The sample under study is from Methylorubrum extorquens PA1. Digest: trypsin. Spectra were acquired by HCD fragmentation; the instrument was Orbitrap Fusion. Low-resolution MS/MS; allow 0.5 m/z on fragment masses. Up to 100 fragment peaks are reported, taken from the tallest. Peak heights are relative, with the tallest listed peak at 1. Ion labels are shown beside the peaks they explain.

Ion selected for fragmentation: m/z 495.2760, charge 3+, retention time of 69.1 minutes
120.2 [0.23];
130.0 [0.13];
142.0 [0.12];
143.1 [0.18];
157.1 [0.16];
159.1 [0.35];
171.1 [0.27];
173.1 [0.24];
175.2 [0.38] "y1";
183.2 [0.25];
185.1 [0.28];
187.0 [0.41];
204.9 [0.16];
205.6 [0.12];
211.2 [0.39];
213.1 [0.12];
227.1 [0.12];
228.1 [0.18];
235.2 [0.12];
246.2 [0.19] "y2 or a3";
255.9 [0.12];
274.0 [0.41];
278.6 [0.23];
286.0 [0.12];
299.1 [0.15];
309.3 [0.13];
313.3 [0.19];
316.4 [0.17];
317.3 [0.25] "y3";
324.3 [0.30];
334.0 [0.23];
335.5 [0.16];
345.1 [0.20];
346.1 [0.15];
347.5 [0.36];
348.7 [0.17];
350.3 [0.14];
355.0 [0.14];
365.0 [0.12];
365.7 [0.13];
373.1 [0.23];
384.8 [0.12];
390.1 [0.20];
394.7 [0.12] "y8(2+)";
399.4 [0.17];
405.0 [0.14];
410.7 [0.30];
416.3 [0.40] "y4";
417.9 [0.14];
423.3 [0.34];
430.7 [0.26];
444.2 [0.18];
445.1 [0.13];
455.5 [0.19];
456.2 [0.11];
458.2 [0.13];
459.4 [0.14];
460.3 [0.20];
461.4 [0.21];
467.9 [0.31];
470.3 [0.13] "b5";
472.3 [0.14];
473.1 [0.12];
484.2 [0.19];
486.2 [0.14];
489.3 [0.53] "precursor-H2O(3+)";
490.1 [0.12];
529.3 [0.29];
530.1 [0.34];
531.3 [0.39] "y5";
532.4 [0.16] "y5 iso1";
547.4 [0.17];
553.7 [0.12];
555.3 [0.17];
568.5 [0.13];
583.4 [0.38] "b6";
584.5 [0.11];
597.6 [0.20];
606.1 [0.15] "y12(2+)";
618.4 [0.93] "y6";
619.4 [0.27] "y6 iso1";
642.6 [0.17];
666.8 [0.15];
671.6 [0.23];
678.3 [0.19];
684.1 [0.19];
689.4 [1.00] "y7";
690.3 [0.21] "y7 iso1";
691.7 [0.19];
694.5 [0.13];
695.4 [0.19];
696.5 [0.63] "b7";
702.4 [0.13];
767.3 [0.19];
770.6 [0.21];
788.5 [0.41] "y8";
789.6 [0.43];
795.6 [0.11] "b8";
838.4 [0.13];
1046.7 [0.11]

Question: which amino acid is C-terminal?
Residue: arginine (R).

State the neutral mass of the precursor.
(m/z − 1.00728) × 3 = 1482.806 Da.

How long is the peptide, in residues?
15 residues.

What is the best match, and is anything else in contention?
- SGEVPLLVASDVAAR - confident, 99%

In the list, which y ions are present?
y1, y3, y4, y5, y6, y7, y8 and y12.

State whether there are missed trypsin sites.
No missed sites.

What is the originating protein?
DEAD-box ATP-dependent RNA helicase RhpA (KEC54_22425, A0AAX3WCS8), residues 293 to 307; it is shared, with other genes numbering 1.